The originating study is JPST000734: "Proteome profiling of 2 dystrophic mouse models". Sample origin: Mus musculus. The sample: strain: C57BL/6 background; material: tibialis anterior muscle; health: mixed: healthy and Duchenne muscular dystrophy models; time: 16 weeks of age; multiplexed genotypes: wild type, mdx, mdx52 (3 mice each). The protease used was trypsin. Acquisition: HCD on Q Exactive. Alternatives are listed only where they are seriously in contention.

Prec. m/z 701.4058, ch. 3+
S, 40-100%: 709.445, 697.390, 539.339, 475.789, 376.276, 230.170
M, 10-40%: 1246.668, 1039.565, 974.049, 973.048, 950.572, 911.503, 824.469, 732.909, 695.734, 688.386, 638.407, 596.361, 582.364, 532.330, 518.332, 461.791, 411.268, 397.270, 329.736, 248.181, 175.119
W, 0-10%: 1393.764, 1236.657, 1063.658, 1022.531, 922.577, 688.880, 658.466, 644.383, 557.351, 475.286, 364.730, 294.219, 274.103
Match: (tmt)-K(tmt)AYELQSDAVYK(tmt)
Confidence in the match: confident, 99%
Chemical formula: C88[13C]12H159N18[15N]3O27
Share of listed intensity explained: 81%
Cleavages seen: 11 of 11
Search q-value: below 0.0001
Protein: Nebulin (Neb, A0A571BF58)
Position in protein: 4826-4837
Taxon: Mus musculus
Order not fixed by the main ion series: none
Peak annotations:
m/z 230.170: tag ion
m/z 274.103: SDA internal
m/z 294.219: b1(2+)
m/z 329.736: b2(2+)
m/z 376.276: y1
m/z 411.268: b3(2+)
m/z 475.789: b4(2+)
m/z 532.330: b5(2+)
m/z 539.339: y2
m/z 596.361: b6(2+)
m/z 638.407: y3
m/z 658.466: b2
m/z 688.386: b8-H2O(2+)
m/z 688.880: b8-NH3(2+)
m/z 695.734: precursor-NH3(3+)
m/z 697.390: b8(2+)
m/z 709.445: y4
m/z 732.909: b9(2+)
m/z 824.469: y5
m/z 911.503: y6
m/z 922.577: a4
m/z 950.572: b4
m/z 1022.531: y7-NH3
m/z 1039.565: y7
m/z 1063.658: b5
m/z 1393.764: b8